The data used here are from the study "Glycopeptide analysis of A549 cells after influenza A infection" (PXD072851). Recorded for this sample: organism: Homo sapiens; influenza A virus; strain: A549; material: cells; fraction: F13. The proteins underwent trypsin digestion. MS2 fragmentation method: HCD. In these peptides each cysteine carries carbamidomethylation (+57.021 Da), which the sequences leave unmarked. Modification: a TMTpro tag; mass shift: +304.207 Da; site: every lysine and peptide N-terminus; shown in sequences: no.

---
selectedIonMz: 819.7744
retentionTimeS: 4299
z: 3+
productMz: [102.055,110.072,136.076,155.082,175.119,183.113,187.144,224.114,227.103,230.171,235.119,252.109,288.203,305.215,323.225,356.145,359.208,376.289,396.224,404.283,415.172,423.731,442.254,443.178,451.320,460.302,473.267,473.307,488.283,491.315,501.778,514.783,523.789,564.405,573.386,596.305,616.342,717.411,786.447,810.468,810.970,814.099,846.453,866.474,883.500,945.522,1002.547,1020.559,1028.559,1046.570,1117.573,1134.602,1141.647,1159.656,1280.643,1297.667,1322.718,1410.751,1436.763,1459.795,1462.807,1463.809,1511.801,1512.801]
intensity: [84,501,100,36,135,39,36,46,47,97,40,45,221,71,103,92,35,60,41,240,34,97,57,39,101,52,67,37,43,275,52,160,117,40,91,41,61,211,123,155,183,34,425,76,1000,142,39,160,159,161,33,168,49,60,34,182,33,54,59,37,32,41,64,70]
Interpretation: VSPEEVTIYNHPGIQAELR isolated at M+1
Confidence in the match: very likely, 90%
Mods: only the fixed ones; Calculated mass: 2455.3032 Da; Matched intensity: 79%; Observed mass: 2456.301 Da (M+1 peak)
Assignments: 883.500 is y8, 110.072 is immonium H, 846.453 is b5, 491.315 is b2, 404.283 is b1, 288.203 is y2, 717.411 is b4, 1297.667 is y11, 1134.602 is y10, 1046.570 is b7, 1020.559 is y9, 1028.559 is b7-H2O, 945.522 is b6, 175.119 is y1, 786.447 is y7, 136.076 is immonium Y, 356.145 is int(PEE), 102.055 is immonium E, 866.474 is y8-NH3, 305.215 is tag ion, 1512.801 is y13 13C, 1511.801 is y13, 616.342 is y5, 376.289 is a1, 1159.656 is b8, 1436.763 is b10, 442.254 is y8++, 1410.751 is y12, 501.778 is y9-H2O++, 1141.647 is b8-H2O, 227.103 is int(PE), 224.114 is int(NH-CO), 252.109 is int(NH), 488.283 is y4, 596.305 is int(PGIQAE), 396.224 is int(PGIQ), 235.119 is int(HP), 443.178 is int(SPEE), 1002.547 is y9-H2O, 473.307 is b2-H2O, 155.082 is int(PG), 415.172 is int(YNH), 1280.643 is y11-NH3, 1322.718 is b9, 1117.573 is y10-NH3